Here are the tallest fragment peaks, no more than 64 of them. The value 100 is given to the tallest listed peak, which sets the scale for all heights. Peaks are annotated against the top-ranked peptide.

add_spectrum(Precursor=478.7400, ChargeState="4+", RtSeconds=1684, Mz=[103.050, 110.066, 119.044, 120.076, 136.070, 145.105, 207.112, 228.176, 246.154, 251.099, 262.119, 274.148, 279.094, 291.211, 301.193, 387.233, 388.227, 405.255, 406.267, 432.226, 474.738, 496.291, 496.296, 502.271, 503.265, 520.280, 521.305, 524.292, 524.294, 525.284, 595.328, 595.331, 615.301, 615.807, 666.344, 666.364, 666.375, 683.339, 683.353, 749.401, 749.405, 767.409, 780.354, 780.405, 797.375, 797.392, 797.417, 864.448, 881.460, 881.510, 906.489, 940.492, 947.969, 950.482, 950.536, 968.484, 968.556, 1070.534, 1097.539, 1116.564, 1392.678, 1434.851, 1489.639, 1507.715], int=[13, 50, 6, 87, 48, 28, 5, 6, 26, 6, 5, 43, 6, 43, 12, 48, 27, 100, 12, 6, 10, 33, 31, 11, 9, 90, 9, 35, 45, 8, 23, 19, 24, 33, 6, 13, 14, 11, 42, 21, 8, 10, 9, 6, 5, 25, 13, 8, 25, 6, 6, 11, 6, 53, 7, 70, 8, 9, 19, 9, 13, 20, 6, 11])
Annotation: 246.154 [a1], 251.099 [internal YD-CO], 262.119 [internal FN], 274.148 [b1], 279.094 [internal YD], 291.211 [y1], 387.233 [b2], 388.227 [y2-NH3], 405.255 [y2], 432.226 [b7-H2O++], 496.296 [a3], 502.271 [y3-H2O], 503.265 [y3-NH3], 520.280 [y3], 524.294 [b3], 595.331 [b4], 615.301 [b10++], 615.807 [b10++ iso1], 666.364 [b5], 683.353 [y4], 749.405 [b6-H2O], 767.409 [b6], 780.354 [y5-NH3], 797.392 [y5], 864.448 [b7-NH3], 881.460 [b7], 940.492 [a8], 950.482 [b8-H2O], 968.484 [b8], 1097.539 [b9-H2O], 1392.678 [b11], 1507.715 [b12]
Best hit: (+144.10)-ELHAATNSFNYDNK(+144.10)
Estimated probability: 99%
Modifications: an iTRAQ 4-plex tag on the N-terminus and an iTRAQ 4-plex tag on K14
Chemical formula: C78[13C]6H126N22[15N]2O27
Calculated mass: 1910.9366 Da
Precursor mass error: -3.0 ppm
Matched intensity: 62%
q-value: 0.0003
Stretches of unproven order: none

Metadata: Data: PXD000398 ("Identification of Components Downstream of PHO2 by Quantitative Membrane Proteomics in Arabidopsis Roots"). Taxon: Arabidopsis thaliana. Sample conditions: material: root; fraction: SCX fraction 48. Proteolytic enzyme: trypsin. For these measurements the instrument was TripleTOF 5600.